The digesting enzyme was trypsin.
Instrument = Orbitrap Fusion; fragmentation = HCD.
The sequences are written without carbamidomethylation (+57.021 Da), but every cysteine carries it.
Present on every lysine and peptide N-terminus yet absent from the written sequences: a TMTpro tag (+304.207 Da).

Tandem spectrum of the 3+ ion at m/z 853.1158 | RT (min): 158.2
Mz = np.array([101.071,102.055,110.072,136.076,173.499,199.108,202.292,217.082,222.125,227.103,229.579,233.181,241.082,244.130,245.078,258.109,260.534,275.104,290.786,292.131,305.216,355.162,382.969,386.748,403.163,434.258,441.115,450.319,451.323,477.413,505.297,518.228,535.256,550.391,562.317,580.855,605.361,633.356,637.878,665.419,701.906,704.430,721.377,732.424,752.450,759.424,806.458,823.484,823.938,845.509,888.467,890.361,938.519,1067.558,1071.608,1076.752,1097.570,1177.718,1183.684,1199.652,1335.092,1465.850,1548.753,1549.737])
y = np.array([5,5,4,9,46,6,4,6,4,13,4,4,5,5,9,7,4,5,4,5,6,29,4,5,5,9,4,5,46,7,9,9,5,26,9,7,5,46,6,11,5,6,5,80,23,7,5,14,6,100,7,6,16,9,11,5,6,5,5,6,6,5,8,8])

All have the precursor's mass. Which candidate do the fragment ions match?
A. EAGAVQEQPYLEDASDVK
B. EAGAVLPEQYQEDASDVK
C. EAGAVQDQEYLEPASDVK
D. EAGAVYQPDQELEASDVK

B, namely EAGAVLPEQYQEDASDVK. b and y ions that find a matching peak: 12 for A, 14 for B, 10 for C and 10 for D.

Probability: 99%
Fragment annotation:
- y(1), 451.32
- y(2), 550.39
- y(3), 665.42
- y(4), 752.45
- y(5), 823.48
- y(6), 938.52
- y(7), 1067.56
- b(1), 434.26
- b(2), 505.30
- b(3), 562.32
- b(4), 633.36
- b(5), 732.42
- b(6), 845.51
- b(8), 1071.61
- y(5)-NH3, 806.46
- a(4), 605.36
- a(5), 704.43
- int. PE-CO, 199.11
- int. ED-CO, 217.08
- int. PE, 227.10
- int. ED, 245.08
- int. EQ, 258.11
- int. QY, 292.13
- int. PEQ, 355.16
- int. PEQY, 518.23
- immonium Q, 101.07
- immonium E, 102.06
- immonium Y, 136.08
- whole tag, 305.22